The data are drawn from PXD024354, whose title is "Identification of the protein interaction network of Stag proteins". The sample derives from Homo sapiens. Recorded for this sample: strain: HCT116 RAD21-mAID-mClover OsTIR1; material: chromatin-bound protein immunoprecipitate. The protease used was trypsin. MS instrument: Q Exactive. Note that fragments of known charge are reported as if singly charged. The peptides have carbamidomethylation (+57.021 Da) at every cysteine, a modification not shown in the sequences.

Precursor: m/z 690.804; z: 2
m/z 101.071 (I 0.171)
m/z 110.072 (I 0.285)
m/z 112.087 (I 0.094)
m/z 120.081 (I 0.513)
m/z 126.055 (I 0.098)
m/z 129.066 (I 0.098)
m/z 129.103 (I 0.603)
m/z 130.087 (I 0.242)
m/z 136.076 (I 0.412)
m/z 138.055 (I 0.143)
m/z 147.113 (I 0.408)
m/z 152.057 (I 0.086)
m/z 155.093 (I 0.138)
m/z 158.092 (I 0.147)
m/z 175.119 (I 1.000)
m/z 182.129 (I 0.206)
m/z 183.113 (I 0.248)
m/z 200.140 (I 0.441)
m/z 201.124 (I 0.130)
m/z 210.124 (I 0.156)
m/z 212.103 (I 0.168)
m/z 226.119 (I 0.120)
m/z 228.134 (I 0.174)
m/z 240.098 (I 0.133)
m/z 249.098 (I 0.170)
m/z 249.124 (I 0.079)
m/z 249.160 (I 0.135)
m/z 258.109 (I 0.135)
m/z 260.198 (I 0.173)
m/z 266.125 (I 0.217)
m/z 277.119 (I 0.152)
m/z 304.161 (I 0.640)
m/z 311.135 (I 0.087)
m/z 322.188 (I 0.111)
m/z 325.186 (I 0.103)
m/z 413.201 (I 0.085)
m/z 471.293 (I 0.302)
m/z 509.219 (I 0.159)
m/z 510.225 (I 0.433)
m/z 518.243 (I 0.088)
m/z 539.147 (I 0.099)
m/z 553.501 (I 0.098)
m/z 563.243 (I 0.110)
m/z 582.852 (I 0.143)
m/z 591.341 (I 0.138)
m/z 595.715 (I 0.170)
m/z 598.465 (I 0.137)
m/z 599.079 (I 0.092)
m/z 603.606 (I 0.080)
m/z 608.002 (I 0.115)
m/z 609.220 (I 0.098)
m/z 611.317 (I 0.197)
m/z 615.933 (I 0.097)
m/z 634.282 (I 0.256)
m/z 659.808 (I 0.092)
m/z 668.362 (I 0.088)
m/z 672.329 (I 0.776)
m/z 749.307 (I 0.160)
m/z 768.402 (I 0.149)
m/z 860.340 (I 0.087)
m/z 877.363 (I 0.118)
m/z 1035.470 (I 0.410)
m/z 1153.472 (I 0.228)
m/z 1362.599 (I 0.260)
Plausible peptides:
1) QVFEQDASGDER (almost certain, 99%)
Share of listed intensity explained: 32% | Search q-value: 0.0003 | Source protein: Dedicator of cytokinesis protein 6 (DOCK6, Q96HP0) | Taxon: Homo sapiens | Neutral mass: 1379.593 Da | Residues whose order the peaks leave open: Q1-V2, F3-E4, S8-D10
Annotation:
a(1): 101.071
imm R-NH3: 112.087
imm F: 120.081
y(1)-NH3: 158.092
y(1): 175.119
a(2): 200.140
b(2)-H2O: 210.124
b(2): 228.134
y(2): 304.161
y(5): 563.243
y(6): 634.282
y(7): 749.307
y(8)-NH3: 860.340
y(8): 877.363
y(10): 1153.472